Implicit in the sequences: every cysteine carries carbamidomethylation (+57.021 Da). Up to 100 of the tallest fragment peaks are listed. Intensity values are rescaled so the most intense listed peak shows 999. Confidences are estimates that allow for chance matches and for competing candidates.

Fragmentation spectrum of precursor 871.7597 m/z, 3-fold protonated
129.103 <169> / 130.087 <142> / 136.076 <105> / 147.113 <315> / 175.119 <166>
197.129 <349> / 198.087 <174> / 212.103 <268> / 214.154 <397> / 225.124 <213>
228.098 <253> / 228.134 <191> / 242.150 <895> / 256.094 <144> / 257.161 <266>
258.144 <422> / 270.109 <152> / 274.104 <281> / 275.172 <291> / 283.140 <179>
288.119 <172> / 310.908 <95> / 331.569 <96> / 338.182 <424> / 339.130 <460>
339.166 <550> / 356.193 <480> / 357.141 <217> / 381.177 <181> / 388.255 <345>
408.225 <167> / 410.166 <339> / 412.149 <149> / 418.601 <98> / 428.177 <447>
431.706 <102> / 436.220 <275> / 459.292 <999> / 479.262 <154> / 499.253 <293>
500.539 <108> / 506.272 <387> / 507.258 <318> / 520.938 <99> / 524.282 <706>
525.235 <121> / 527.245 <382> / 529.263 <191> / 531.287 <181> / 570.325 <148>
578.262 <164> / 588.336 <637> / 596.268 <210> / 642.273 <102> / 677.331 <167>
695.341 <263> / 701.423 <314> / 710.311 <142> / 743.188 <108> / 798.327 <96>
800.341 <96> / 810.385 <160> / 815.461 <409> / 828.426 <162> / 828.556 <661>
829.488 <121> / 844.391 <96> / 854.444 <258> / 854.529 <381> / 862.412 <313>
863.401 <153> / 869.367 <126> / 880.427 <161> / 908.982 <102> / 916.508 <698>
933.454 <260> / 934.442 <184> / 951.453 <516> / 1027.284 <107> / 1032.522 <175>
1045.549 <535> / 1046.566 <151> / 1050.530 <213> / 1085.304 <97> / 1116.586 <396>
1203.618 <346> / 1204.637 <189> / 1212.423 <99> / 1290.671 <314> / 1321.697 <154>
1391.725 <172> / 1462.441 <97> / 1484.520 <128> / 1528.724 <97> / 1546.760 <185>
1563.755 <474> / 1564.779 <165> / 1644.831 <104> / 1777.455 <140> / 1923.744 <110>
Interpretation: QLNPAPDGSAVN(deam)GTSSAETNLEALQK
Match confidence: 0.99
Not ruled out: none found
Calculated mass: 2612.2566 Da | Matched intensity: 64% | Bonds covered: 18 of 25 | Source protein: Dual specificity mitogen-activated protein kinase kinase 1 (MAP2K1, Q02750) | Protein's organism: Homo sapiens
Peaks accounted for: 459.292 -> y4, 242.150 -> b2, 524.282 -> b5, 916.508 -> y8, 588.336 -> y5, 339.166 -> b3-NH3, 1045.549 -> y9, 951.453 -> b10, 356.193 -> b3, 1563.755 -> y15, 428.177 -> int. PDGSA, 338.182 -> b3-H2O, 258.144 -> y2-NH3, 815.461 -> y7, 214.154 -> a2, 1116.586 -> y10, 506.272 -> b5-H2O, 527.245 -> int. PDGSAV, 1203.618 -> y11, 388.255 -> y3, 507.258 -> b5-NH3, 147.113 -> y1, 701.423 -> y6, 1290.671 -> y12, 862.412 -> b9-H2O, 275.172 -> y2, 274.104 -> int. N(deam)GT, 436.220 -> b4-NH3, 212.103 -> int. NP, 257.161 -> y2-H2O, 933.454 -> b10-H2O, 357.141 -> int. PDGS, 225.124 -> b2-NH3, 1050.530 -> b11, 228.134 -> int. LN, 381.177 -> int. PAPD, 283.140 -> int. NPA, 1032.522 -> b11-H2O, 288.119 -> int. SAE, 129.103 -> y1-H2O, 880.427 -> b9, 863.401 -> b9-NH3, 270.109 -> int. PDG, 570.325 -> y5-H2O, 256.094 -> int. N(deam)GT-H2O, 130.087 -> y1-NH3

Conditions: The sample was obtained from Homo sapiens. The sample: clinical group: histologically normal; time: adult; material: monocytes; extract: basic reversed-phase peptide fractionation; method: basic reversed-phase fractionation, LTQ Orbitrap Elite; fraction: 22. Ion dissociation was performed by HCD.